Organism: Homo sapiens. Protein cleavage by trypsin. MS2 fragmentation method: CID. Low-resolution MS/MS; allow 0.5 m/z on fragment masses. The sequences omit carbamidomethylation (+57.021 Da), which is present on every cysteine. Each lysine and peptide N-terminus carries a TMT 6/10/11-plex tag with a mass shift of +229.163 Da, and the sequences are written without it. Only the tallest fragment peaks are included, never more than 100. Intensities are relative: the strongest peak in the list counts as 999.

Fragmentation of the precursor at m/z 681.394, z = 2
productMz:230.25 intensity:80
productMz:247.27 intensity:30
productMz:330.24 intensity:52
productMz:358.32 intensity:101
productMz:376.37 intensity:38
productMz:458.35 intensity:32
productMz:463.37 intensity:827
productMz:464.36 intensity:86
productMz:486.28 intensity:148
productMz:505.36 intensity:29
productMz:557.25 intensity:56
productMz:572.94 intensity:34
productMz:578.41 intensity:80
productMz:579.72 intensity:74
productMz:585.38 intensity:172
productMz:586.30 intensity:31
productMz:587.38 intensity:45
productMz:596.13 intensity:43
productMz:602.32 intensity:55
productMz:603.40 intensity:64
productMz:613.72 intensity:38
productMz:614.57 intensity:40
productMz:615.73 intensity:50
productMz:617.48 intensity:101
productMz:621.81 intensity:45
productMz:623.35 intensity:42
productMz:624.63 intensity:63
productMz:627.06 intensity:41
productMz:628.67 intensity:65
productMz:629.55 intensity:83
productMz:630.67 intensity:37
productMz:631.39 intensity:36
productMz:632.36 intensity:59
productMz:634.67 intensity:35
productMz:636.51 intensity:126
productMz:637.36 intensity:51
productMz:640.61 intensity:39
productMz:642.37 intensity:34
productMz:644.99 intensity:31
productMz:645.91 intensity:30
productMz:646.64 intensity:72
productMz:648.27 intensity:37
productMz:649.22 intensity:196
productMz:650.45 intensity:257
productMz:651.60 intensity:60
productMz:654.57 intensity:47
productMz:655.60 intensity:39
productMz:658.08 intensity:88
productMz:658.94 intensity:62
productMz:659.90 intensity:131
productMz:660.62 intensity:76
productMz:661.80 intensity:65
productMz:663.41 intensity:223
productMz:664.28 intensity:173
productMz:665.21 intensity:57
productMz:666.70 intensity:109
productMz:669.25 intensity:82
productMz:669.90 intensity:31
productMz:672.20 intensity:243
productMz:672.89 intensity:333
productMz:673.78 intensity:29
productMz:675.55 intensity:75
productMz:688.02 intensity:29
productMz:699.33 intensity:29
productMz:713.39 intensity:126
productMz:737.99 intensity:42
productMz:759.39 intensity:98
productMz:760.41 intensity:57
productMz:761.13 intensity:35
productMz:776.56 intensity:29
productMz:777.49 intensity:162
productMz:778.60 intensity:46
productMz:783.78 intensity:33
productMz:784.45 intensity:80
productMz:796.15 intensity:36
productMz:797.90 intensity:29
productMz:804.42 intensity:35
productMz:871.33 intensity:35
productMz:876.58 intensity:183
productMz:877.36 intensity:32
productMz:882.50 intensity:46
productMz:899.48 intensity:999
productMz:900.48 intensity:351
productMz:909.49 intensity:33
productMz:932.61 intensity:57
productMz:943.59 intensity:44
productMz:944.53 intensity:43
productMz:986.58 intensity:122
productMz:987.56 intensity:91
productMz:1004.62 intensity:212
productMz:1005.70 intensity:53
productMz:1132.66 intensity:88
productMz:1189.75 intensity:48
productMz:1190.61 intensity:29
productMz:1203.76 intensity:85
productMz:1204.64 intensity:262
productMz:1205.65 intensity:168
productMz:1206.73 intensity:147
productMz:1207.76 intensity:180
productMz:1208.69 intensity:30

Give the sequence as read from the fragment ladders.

The precursor is at m/z 681.394, its charge is 2+, and its neutral mass is 1360.773 Da.

y series, reading in from the C-terminus, initial value water plus a proton (19.018):
y1 376.37: +357.35 = K(+229.16)
y2 463.37: +87.00 = S
y3 578.41: +115.04 = D
y5 777.49: +199.08 = maybe A + Q; order not shown
y6 876.58: +99.09 = V
y7 1004.62: +128.04 = Q
Delta (MH+ - last y): 357.16 = Q with the terminal +229.16

b ladder, read from the N-terminal end, beginning with a proton (1.007):
b1 358.32: +357.31 = Q with the terminal +229.16
b2 486.28: +127.96 = Q
b3 585.38: +99.10 = V
b4 713.39: +128.01 = Q
b5 784.45: +71.06 = A
b6 899.48: +115.03 = D
b7 986.58: +87.10 = S
From the last b ion to the whole peptide (MH+, less water): 357.19 = K(+229.16)

Peptide match QQVQADSK; calc. mass 1360.772 Da.

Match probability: 0.99
Assignments:
899.48: b6
463.37: y2
900.48: b6 M+1
1004.62: y7
876.58: y6
585.38: b3
777.49: y5
486.28: b2
713.39: b4
986.58: b7
358.32: b1
759.39: y5-H2O
464.36: y2 M+1
578.41: y3
784.45: b5
632.36: y4-NH3
1005.70: y7 M+1
330.24: a1
882.50: b6-NH3
778.60: y5 M+1
376.37: y1
631.39: y4-H2O
458.35: a2
586.30: b3 M+1